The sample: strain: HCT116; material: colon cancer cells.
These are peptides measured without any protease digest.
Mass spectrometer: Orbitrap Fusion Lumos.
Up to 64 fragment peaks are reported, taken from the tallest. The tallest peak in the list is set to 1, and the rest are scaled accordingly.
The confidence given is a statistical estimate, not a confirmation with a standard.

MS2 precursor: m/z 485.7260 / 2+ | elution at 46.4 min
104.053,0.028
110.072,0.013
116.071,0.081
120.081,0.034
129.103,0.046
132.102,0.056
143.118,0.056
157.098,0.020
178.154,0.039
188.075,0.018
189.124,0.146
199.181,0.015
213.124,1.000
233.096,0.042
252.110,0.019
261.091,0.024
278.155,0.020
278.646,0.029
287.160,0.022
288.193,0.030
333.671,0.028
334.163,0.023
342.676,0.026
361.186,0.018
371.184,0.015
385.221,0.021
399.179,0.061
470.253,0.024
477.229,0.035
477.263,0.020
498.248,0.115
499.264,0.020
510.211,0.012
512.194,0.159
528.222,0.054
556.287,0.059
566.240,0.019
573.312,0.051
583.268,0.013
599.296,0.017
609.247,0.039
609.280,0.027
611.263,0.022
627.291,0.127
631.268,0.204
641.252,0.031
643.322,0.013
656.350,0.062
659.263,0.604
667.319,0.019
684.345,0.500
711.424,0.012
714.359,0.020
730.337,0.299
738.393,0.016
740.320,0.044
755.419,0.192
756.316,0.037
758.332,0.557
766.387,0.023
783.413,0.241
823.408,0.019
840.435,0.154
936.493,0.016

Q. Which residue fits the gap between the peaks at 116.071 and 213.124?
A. Delta = 97.053; match: proline (P) (residue mass 97.053).

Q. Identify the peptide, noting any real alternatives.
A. MEGGHFVPP
Estimated confidence: high, 98%

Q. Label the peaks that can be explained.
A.
116.071	y1
213.124	y2
261.091	b2
512.194	b5
659.263	b6
758.332	b7
641.252	b6-H2O
740.320	b7-H2O
233.096	a2
631.268	a6
730.337	a7
252.110	int(GGH)
399.179	int(GGHF)
104.053	Imm-M
110.072	Imm-H
120.081	Imm-F

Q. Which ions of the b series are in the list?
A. b2, b5, b6 and b7.

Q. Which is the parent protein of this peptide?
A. 182 kDa tankyrase-1-binding protein (TNKS1BP1, Q9C0C2), residues 1143 to 1151.

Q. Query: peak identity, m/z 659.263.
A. Peak m/z 659.263 -> b6: the first 6 residues (MEGGHF), charge 1+.